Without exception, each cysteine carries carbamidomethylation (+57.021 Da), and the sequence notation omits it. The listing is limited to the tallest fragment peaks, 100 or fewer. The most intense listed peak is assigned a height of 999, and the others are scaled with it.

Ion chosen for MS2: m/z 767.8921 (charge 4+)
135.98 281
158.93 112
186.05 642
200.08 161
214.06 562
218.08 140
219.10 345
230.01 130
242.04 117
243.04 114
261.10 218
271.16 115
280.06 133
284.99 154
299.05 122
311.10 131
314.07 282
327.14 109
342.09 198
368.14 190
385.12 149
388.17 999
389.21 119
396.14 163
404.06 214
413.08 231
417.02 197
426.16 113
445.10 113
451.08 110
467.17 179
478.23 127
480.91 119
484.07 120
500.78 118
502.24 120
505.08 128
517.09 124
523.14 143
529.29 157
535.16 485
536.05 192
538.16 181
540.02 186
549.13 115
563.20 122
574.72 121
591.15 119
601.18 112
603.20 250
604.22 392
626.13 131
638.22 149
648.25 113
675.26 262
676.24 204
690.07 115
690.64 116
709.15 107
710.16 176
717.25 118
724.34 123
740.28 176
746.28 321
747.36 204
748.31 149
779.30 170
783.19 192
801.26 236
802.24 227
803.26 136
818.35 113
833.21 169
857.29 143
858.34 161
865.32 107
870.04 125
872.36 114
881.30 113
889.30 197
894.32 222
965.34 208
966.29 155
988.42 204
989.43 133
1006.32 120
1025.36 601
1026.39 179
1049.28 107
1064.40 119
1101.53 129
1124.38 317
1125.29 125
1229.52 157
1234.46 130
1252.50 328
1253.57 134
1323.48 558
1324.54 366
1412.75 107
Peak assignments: 135.98: imm Y, 158.93: imm W, 200.08: y2-H2O, 218.08: y2, 219.10: a2, 404.06: y3, 517.09: y4, 604.22: y5, 675.26: y6, 746.28: y7, 857.29: y8-NH3, 870.04: b16 2+, 965.34: b9, 966.29: b9 iso1, 988.42: y9, 989.43: y9 iso1, 1064.40: b10, 1101.53: y10, 1229.52: y12
Peptide candidates: {"FVGASPENYVIFAQNTTGAINQAASLWAK": "fairly confident"}
Modifications: none; Chemical formula: C140H210N36O42; Taxon: Trichodesmium erythraeum

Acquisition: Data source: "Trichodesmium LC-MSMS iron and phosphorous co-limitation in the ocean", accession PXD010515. The sample was taken from Trichodesmium erythraeum IMS101. Experimental condition: strain: IMS101. The digesting enzyme was trypsin. Instrument = Orbitrap Fusion. Expect fragment mass errors of up to 0.5 m/z.